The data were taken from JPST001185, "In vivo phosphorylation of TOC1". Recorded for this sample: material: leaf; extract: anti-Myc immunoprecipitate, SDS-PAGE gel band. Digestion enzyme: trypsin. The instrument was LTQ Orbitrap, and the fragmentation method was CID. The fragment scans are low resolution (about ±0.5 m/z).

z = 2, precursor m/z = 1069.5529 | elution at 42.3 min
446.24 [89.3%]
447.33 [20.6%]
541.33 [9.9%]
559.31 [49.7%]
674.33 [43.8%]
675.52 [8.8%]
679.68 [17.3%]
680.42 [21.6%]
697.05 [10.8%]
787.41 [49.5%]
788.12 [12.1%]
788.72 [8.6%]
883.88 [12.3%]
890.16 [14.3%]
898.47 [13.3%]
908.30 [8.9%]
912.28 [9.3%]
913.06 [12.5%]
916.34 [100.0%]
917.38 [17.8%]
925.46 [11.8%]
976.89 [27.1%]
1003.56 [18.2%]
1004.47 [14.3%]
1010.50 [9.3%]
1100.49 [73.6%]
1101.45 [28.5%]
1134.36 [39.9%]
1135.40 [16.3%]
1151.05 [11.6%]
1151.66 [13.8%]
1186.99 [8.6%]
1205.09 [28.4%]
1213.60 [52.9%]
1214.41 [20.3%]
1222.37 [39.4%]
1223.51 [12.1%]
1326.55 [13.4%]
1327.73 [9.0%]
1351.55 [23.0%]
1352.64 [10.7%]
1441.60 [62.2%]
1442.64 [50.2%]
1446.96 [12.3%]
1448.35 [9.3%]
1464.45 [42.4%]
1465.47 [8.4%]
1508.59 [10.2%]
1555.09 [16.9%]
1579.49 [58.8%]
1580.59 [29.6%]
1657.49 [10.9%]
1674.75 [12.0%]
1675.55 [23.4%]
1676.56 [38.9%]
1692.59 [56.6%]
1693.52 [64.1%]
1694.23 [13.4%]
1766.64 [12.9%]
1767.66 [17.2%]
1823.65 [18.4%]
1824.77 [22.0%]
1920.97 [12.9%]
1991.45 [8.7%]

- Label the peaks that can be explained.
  {"446.24": "y4", "559.31": "y5 +L", "674.33": "y6 +D", "787.41": "y7 +I", "916.34": "y8 +E", "1100.49": "y10 +LA", "1213.60": "y11 +I", "1326.55": "y12 +I", "1441.60": "y13 +D", "1766.64": "y16 +PDI", "883.88": "y16²⁺", "1823.65": "y17 +G", "912.28": "y17²⁺", "976.89": "y18²⁺ +E", "697.05": "b7", "925.46": "b9 +DI", "1151.66": "b11 +IL", "1222.37": "b12 +A", "1351.55": "b13 +E", "1464.45": "b14 +I", "1579.49": "b15 +D", "1692.59": "b16 +L", "1920.97": "b18 +PM", "541.33": "y5-H2O", "898.47": "y8-H2O", "1003.56": "y19-H2O²⁺", "908.30": "b9-NH3", "1134.36": "b11-NH3", "1674.75": "b16-H2O", "447.33": "y4 iso1", "675.52": "y6 iso1", "917.38": "y8 iso1", "1101.45": "y10 iso1", "1135.40": "b11-NH3 iso1", "1214.41": "y11 iso1", "1223.51": "b12 iso1", "1327.73": "y12 iso1", "1352.64": "b13 iso1", "1442.64": "y13 iso1", "1465.47": "b14 iso1", "1580.59": "b15 iso1", "1693.52": "b16 iso1", "1767.66": "y16 iso1", "1824.77": "y17 iso1"}

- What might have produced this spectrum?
    NAEGPDIDIILAEIDLPMAK (prob. 99%)

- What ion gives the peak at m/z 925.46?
  m/z 925.46, ion b9, the first 9 residues (NAEGPDIDI), charge 1+.

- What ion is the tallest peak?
  m/z 916.34 is due to y8, that is, the last 8 residues (EIDLPMAK), charge 1+.